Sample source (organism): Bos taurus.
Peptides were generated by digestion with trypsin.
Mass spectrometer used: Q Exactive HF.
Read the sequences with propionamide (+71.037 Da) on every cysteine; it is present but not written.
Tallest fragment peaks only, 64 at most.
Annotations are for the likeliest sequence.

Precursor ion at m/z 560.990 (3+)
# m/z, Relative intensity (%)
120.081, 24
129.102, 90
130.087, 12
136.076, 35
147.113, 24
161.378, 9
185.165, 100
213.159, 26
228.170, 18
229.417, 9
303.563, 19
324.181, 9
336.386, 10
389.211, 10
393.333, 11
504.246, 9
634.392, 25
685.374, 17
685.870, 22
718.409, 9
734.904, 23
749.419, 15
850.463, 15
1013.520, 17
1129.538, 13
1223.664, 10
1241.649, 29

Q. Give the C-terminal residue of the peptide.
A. Lysine, K.

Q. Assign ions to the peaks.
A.
| m/z | ion |
|---|---|
| 120.081 | imm(F) |
| 129.102 | y1-H2O |
| 130.087 | y1-NH3 |
| 136.076 | imm(Y) |
| 147.113 | y1 |
| 185.165 | a2 |
| 213.159 | b2 |
| 228.170 | y2-H2O |
| 504.246 | int(DFQI) |
| 634.392 | y5 |
| 685.374 | y11 2+ |
| 685.870 | y11 2+ M+1 |
| 734.904 | y12 2+ |
| 749.419 | y6 |
| 850.463 | y7 |
| 1013.520 | y8 |
| 1241.649 | y10 |

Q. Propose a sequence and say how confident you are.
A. VIVKLDYTDFQIVK (prob. 99%)

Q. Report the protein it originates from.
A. Acylphosphatase-1 (ACYP1, P41500), residues 88 to 101.

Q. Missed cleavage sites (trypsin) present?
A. missed=1; after K4.

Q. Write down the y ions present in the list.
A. y1, y5, y6, y7, y8, y10, y11 and y12.